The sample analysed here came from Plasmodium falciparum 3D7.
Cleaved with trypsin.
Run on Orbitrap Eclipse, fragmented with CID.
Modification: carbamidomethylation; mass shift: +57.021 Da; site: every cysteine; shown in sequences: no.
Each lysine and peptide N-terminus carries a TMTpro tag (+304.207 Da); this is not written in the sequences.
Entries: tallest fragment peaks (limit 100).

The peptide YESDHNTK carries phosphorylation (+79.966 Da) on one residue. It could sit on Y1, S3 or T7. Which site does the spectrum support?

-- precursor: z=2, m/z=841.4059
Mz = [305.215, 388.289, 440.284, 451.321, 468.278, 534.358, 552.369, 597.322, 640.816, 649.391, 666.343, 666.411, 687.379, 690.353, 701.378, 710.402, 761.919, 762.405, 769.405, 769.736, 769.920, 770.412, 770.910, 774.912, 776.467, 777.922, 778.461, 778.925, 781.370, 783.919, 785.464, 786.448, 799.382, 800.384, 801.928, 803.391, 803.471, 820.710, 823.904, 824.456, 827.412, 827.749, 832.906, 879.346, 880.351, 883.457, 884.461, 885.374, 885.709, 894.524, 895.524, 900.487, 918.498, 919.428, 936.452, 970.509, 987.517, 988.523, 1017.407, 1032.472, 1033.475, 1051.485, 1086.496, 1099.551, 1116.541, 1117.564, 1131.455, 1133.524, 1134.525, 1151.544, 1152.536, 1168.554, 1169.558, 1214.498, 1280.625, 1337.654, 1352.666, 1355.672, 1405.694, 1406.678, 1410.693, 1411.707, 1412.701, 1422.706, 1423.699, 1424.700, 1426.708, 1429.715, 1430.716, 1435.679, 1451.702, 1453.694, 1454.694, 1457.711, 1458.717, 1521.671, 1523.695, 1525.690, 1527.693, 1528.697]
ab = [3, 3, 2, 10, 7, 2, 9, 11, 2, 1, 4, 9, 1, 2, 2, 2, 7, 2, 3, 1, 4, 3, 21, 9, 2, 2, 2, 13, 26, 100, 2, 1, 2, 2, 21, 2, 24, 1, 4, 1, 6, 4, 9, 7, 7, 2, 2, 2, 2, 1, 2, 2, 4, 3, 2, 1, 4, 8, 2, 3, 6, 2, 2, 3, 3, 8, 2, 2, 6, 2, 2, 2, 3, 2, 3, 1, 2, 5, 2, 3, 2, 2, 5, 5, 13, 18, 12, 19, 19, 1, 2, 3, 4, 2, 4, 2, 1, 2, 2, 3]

It is on S3, making the peptide YES(+79.97)DHNTK. The ion evidence from b1 at 468.278 and b2 at 597.322 matches a modified S3 and not a modification on Y1. The ion evidence from y2 at 552.369, y3 at 666.411 and y4 at 803.471 matches a modified S3 and not a modification on T7.

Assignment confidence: confident
Annotation: 305.22 intact tag, 440.28 a1, 451.32 y1, 468.28 b1, 534.36 y2-H2O, 552.37 y2, 597.32 b2, 649.39 y3-NH3, 666.34 b3-H3PO4, 666.41 y3, 781.37 b4-H3PO4, 785.46 y4-H2O, 786.45 y4-NH3, 803.47 y4, 879.35 b4, 880.35 b4 M+1, 900.49 y5-H2O, 918.50 y5, 987.52 y6-H3PO4, 1032.47 b6-H3PO4, 1133.52 b7-H3PO4